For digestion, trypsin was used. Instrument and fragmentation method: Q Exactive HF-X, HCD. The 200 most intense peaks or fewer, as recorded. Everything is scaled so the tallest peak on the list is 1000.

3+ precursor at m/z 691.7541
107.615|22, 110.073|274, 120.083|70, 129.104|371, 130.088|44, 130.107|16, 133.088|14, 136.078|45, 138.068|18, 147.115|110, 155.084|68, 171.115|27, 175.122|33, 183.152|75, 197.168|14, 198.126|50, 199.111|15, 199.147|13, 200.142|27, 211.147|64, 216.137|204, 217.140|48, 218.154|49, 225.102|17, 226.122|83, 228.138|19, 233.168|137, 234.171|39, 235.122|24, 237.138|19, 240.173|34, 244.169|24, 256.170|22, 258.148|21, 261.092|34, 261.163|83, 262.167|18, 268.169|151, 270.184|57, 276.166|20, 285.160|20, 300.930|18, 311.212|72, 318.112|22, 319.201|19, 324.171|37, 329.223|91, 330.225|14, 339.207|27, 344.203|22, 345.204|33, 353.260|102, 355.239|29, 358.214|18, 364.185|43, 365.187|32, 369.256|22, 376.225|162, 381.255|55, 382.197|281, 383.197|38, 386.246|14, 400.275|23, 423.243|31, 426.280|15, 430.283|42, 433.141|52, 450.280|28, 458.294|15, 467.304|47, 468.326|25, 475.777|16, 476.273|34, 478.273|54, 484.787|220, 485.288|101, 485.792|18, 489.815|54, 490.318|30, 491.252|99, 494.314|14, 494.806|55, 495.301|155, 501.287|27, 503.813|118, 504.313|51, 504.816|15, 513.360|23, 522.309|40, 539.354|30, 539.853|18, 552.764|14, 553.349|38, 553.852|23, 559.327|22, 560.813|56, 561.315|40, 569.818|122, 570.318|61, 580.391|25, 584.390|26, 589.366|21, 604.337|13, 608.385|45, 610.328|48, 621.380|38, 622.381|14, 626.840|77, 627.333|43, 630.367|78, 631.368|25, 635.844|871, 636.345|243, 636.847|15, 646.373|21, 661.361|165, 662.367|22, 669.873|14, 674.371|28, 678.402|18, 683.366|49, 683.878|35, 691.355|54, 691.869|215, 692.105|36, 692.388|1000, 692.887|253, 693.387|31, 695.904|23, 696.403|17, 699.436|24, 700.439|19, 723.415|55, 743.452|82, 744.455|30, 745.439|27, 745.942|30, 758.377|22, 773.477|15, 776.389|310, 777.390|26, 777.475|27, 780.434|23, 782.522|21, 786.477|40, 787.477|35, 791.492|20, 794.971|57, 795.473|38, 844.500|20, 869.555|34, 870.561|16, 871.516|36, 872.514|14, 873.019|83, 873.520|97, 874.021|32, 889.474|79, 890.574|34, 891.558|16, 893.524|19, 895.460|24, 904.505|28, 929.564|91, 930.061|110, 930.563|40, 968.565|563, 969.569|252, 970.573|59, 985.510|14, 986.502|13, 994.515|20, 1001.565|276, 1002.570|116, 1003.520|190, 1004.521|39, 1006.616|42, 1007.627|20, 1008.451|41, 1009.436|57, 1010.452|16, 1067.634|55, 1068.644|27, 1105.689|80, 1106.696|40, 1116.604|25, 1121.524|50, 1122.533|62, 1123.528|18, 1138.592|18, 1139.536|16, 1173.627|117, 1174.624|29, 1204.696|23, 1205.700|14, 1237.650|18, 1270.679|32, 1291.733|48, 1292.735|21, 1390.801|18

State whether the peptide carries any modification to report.
None.

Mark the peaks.
y1 +R 175.122 | y4 +GVV 430.283 | y5 +E 559.327 | y6 +A 630.367 | y7 +I 743.452 | y8 +Q 871.516 | y9 +P 968.565 | y9^2 484.787 | y10 +V 1067.634 | y11 +H 1204.696 | y12 +S 1291.733 | y12^2 646.373 | y13 +V 1390.801 | y13^2 695.904 | y14^2 +V 745.439 | y15^2 +V 794.971 | y16^2 +V 844.500 | y17^2 +G 873.019 | y18^2 +L 929.564 | b2 +SK 216.137 | b3 +L 329.223 | b4 +G 386.246 | b6 +VV 584.390 | b8 +VV 782.522 | b9 +S 869.555 | b10 +H 1006.616 | b10^2 503.813 | b11 +V 1105.689 | b11^2 553.349 | y9-18^2 475.777 | y9-17^2 476.273 | b2-18 198.126 | b2-17 199.111 | b3-18 311.212 | b5-18 467.304 | b9-18^2 426.280 | b10-18^2 494.806 | b10-17^2 495.301 | GVV internal 256.170 | LGV internal 270.184 | VSH internal 324.171 | PQI internal 339.207 | GVVV internal 355.239 | LGVV internal 369.256 | VVSH internal 423.243 | imm(H) 110.073 | b2 M+1 217.140 | b3 M+1 330.225 | y9^2 M+1 485.288 | y9^2 M+2 485.792 | b10^2 M+1 504.313 | b10^2 M+2 504.816 | b11^2 M+1 553.852 | y6 M+1 631.368 | y13^2 M+1 696.403 | y7 M+1 744.455 | y14^2 M+1 745.942 | y15^2 M+1 795.473 | b9 M+1 870.561 | y8 M+1 872.514 | y17^2 M+1 873.520 | y17^2 M+2 874.021 | y18^2 M+1 930.061 | y18^2 M+2 930.563 | y9 M+1 969.569 | y9 M+2 970.573 | b10 M+1 1007.627 | y10 M+1 1068.644 | b11 M+1 1106.696 | y11 M+1 1205.700 | y12 M+1 1292.735

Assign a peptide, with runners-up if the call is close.
SKLGVVVVSHVPQIAEGVVR
ID confidence: 99%
Other candidates: -
Probably mixed in: IPGININGLNGTAK, 2+, precursor 691.40. Ions: y1 147.115 | b2 211.147 | y2 218.154 | b3 268.169 | y3 319.201 | y4 376.225 | b4 381.255 | b6 608.385